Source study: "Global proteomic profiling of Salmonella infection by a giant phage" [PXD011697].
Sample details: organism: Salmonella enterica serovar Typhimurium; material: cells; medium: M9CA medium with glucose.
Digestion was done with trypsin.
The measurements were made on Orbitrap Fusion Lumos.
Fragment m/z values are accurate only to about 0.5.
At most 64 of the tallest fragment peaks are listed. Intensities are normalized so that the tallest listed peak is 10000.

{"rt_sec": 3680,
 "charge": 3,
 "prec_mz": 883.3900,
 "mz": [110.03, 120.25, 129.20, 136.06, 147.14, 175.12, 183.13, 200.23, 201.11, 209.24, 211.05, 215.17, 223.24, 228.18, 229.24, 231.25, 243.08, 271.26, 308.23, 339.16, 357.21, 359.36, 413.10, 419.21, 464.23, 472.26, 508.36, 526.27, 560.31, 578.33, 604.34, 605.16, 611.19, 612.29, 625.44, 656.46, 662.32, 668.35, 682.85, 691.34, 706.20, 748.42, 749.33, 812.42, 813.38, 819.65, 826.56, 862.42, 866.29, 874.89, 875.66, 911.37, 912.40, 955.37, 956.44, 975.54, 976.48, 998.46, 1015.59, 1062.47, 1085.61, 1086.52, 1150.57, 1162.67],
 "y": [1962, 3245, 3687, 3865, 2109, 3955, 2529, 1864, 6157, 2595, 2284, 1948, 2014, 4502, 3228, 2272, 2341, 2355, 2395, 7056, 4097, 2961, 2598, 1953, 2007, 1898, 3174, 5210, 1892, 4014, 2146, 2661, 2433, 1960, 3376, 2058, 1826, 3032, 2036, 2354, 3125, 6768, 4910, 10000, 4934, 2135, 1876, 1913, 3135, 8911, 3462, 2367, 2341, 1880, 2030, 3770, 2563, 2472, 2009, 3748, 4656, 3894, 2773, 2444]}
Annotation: y1 at 175.12, y4 at 464.23, y6 at 668.35, y8 at 812.42, y9 at 975.54, y10 at 1062.47, y16++ at 866.29, b3 at 357.21, b9-H2O at 1015.59, b10-H2O at 1162.67, a2 at 201.11, y5 or y12++ at 611.19, Imm-H at 110.03, Imm-F at 120.25, Imm-Y at 136.06, y8 13C at 813.38, y9 13C at 976.48
Proposed sequence: EVQVPHEVDFM(+15.99)TASSYGSGM(+15.99)STTR
P(correct): 0.90
Mods: oxidation on M11 and oxidation on M20
Elemental formula: C110H170N30O42S2
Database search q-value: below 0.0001
Neutral mass: 2647.148 Da
Stretches of unproven order: E1-Q3, V4-V8, D9-S14, G17-S18, G19-M20, S21-T23